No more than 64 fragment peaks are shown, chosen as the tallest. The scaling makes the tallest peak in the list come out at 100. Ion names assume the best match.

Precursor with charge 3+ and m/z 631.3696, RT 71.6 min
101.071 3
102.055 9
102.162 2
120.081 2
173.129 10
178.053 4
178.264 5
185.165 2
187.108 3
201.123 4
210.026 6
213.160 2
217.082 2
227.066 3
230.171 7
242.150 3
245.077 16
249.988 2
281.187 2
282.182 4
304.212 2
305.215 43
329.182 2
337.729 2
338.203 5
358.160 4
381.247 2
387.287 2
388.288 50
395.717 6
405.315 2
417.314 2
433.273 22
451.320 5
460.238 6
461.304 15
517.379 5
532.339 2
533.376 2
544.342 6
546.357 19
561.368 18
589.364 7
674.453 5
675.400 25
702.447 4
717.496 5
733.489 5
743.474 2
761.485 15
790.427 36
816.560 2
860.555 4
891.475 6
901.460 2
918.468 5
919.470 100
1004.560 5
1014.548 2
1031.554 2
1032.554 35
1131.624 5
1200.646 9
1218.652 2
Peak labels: none
Assignment: none found
Neutral mass: 1891.087 Da

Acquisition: Derived from Mus musculus. Sample conditions: material: heart. The digestion used trypsin. How were the spectra acquired? On Orbitrap Fusion Lumos, using HCD.